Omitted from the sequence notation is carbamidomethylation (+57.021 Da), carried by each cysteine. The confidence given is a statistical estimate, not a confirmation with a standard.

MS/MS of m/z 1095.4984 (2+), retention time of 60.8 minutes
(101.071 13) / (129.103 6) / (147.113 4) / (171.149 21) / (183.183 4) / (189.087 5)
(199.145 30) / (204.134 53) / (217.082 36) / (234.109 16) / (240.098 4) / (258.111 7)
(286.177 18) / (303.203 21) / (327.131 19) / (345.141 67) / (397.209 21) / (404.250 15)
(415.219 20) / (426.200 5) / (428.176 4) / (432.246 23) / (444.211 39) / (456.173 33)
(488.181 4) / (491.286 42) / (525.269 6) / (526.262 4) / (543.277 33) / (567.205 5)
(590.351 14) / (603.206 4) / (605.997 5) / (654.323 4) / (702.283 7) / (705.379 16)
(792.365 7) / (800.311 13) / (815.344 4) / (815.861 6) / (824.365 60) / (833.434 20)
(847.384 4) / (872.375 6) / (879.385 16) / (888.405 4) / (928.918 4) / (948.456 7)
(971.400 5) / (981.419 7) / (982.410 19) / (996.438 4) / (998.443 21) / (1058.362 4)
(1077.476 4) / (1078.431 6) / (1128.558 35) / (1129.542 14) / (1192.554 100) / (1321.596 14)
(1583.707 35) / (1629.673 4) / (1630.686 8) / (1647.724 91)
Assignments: y1+ 147.113, y2+ 204.134, y3+ 303.203, y4+ 404.250, y5+ 491.286, y6+ 590.351, y7+ 705.379, y8+ 833.434, y9+ 948.456, y11+ 1192.554, y12+ 1321.596, y15+ 1647.724, y15++ 824.365, y16++ 888.405, y18++ 996.438, b2+ 199.145, b3+ 286.177, b4+ 415.219, b5+ 543.277, b9+ 998.443, y1-H2O+ 129.103, y11-CH4SO+ 1128.558, y15-NH3+ 1630.686, y15-CH4SO++ 792.365, y15-NH3++ 815.861, y16-H2O++ 879.385, b4-H2O+ 397.209, b5-H2O+ 525.269, b9-NH3+ 981.419, b10-H2O+ 1077.476, a2+ 171.149, internal ST 189.087, internal SE 217.082, internal EQ-H2O 240.098, internal EQ 258.111, internal PDN 327.131, internal SEQ 345.141, internal VSEQ 444.211, internal PDNE 456.173, internal NEPM(ox) 488.181, internal PM(ox)DQD 603.206, imm(Q) 101.071
Best hit: VVSEQPDNEPM(ox)DQDVSTVGK
Estimated confidence: 99%
Runners-up: none
Chemical formula: C89H144N24O38S | Calculated mass: 2188.9794 Da | Bond coverage: 15 of 19 | Precursor neutral mass: 2188.982 Da | Stretches of unproven order: P6-N8, P10-M11

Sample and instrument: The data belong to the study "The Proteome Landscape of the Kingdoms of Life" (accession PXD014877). Sample details: organism: Gallus gallus; fraction: high-pH fraction 7. Cleaved with trypsin. Measured on Q Exactive (HCD).